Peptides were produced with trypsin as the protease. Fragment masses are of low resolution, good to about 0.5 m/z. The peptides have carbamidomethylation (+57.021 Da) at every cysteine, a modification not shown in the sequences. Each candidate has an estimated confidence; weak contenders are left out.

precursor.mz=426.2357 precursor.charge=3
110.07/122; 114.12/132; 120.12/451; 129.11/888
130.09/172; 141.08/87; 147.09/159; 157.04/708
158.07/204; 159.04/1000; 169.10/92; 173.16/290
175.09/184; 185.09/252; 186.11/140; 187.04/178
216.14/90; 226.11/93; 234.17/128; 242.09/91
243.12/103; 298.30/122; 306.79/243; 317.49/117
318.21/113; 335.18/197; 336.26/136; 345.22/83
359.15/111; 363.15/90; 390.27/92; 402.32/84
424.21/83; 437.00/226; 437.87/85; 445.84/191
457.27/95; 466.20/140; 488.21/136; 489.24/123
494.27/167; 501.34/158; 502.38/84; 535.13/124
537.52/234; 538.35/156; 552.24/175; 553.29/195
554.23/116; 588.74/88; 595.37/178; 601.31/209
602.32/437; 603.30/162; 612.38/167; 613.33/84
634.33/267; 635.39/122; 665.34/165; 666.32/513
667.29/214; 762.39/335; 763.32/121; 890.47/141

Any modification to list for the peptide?
No, nothing to report.

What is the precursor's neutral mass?
A neutral mass of 1275.685 Da follows from (m/z − 1.00728) × 3.

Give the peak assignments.
y1 +K (147.09) | y2 +S (234.17) | y3 +T (335.18) | y4 +M (466.20) | y6 +PA (634.33) | y8 +GA (762.39) | y9 +K (890.47) | y9++ (445.84) | y12++ +VSL (595.37) | b2 +SV (187.04) | y1-H2O (129.11) | y2-H2O (216.14) | b2-H2O (169.10) | a2 (159.04) | y6 13C (635.39) | y8 13C (763.32)

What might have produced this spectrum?
1. SVSLKGAPAMTSK (99%)